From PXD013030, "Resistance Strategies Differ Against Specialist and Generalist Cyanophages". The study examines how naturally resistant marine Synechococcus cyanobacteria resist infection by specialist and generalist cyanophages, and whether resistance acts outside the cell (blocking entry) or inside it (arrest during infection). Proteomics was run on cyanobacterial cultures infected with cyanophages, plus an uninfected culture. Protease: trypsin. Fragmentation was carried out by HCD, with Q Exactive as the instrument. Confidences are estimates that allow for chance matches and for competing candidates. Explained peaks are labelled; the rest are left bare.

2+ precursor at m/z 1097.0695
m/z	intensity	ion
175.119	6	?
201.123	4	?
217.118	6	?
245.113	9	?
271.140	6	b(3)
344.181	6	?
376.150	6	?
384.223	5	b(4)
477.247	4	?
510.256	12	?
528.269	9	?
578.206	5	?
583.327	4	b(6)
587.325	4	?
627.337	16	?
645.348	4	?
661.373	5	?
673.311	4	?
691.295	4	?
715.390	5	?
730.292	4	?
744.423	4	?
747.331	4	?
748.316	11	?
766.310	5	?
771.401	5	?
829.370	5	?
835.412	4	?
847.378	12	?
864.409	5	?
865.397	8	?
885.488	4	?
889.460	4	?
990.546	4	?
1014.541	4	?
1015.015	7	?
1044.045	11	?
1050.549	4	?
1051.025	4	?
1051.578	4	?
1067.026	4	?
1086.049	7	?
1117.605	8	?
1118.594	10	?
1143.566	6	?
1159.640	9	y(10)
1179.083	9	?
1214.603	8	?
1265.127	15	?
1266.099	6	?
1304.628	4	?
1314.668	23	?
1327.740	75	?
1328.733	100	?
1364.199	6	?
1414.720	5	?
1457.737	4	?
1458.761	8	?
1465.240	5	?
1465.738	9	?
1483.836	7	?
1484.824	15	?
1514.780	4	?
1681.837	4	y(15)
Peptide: [Carbamidomethyl]-VGGIQANSSYPADFLLENLK (confidence 0.40); else GVRYGLAGDVLVEETSPFQR (confidence 0.15)
The fragments do not clearly separate these candidates.
Precursor neutral mass: 2192.124 Da